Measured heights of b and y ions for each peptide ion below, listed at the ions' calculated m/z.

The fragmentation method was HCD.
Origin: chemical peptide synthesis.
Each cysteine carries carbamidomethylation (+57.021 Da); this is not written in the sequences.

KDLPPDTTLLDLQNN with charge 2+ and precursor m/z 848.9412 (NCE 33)
133.06 37 (y1)
244.13 28 (b2)
247.10 79 (y2)
357.21 100 (b3)
375.16 29 (y3)
384.20 2 (b7++)
434.72 2 (b8++)
454.27 20 (b4)
488.25 7 (y4)
491.27 13 (b9++)
547.81 11 (b10++)
603.27 2 (y5)
605.32 23 (b11++)
661.86 8 (b12++)
666.35 31 (b6)
716.36 4 (y6)
725.89 6 (b13++)
767.39 20 (b7)
782.91 3 (b14++)
829.44 3 (y7)
868.44 34 (b8)
981.53 48 (b9)
1094.61 48 (b10)
1209.64 85 (b11)
1243.62 3 (y11)
1322.72 25 (b12)
1340.67 13 (y12)
1450.78 8 (b13)

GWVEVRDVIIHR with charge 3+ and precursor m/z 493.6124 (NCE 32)
156.59 1 (y2++)
175.12 14 (y1)
213.13 1 (y3++)
244.11 43 (b2)
269.68 1 (y4++)
312.18 4 (y2)
319.21 1 (y5++)
343.18 2 (b3)
376.72 1 (y6++)
421.71 1 (b7++)
425.26 8 (y3)
454.77 3 (y7++)
471.25 1 (b8++)
472.22 1 (b4)
504.31 34 (y8++)
538.35 5 (y4)
568.83 41 (y9++)
618.36 100 (y10++)
637.41 2 (y5)
711.40 1 (y11++)
752.44 2 (y6)
842.42 2 (b7)
908.54 1 (y7)
941.48 1 (b8)
1054.57 1 (b9)
1167.65 1 (b10)

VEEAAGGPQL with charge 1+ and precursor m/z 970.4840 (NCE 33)
132.10 1 (y1)
229.12 13 (b2)
260.16 12 (y2)
357.21 100 (y3)
358.16 15 (b3)
414.23 20 (y4)
429.20 9 (b4)
471.26 13 (y5)
500.24 4 (b5)
542.29 10 (y6)
557.26 3 (b6)
613.33 4 (y7)
614.28 7 (b7)
711.33 1 (b8)
742.37 1 (y8)
839.39 2 (b9)

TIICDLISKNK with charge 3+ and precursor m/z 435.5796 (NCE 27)
147.11 4 (y1)
215.14 19 (b2)
238.65 1 (y4++)
261.16 7 (y2)
295.19 1 (y5++)
328.22 2 (b3)
351.73 1 (y6++)
389.25 3 (y3)
409.24 1 (y7++)
476.28 23 (y4)
489.26 43 (y8++)
545.80 100 (y9++)
589.37 13 (y5)
602.34 8 (y10++)
702.45 9 (y6)
716.36 1 (b6)
817.48 27 (y7)
977.51 16 (y8)

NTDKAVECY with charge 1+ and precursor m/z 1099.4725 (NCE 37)
216.10 72 (b2)
331.12 25 (b3)
342.11 17 (y2)
459.22 13 (b4)
530.26 100 (b5)
629.33 14 (b6)

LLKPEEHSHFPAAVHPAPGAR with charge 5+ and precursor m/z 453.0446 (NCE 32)
175.12 31 (y1)
200.62 10 (y4++)
227.18 17 (b2)
284.66 30 (y6++)
303.18 16 (y3)
348.53 20 (y11+++)
353.19 22 (y7++)
400.23 100 (y4)
402.73 4 (y8++)
438.25 11 (y9++)
443.24 5 (y13+++)
471.27 15 (y5)
473.76 16 (y10++)
522.29 65 (y11++)
536.28 31 (b9++)
560.95 6 (y16+++)
565.30 12 (b15+++)
568.32 96 (y6)
595.83 12 (y12++)
609.82 9 (b10++)
636.32 38 (y18+++)
705.38 24 (y7)
729.38 14 (b13++)
778.91 7 (b14++)

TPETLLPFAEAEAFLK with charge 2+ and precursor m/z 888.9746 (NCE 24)
147.11 2 (y1)
199.11 6 (b2)
260.20 3 (y2)
328.15 14 (b3)
407.27 3 (y3)
429.20 16 (b4)
478.30 4 (y4)
542.28 42 (b5)
561.80 3 (y10++)
607.34 2 (y5)
618.34 2 (y11++)
655.37 64 (b6)
678.38 3 (y6)
725.40 1 (y13++)
752.42 1 (b7)
789.92 1 (y14++)
807.42 3 (y7)
838.45 6 (y15++)
878.46 3 (y8)
899.49 1 (b8)
970.52 1 (b9)
1025.53 3 (y9)
1099.57 1 (b10)
1122.58 100 (y10)
1170.60 1 (b11)
1235.67 22 (y11)
1299.65 1 (b12)
1348.75 6 (y12)
1370.68 1 (b13)
1449.80 4 (y13)
1517.75 1 (b14)
1578.84 2 (y14)
1630.84 1 (b15)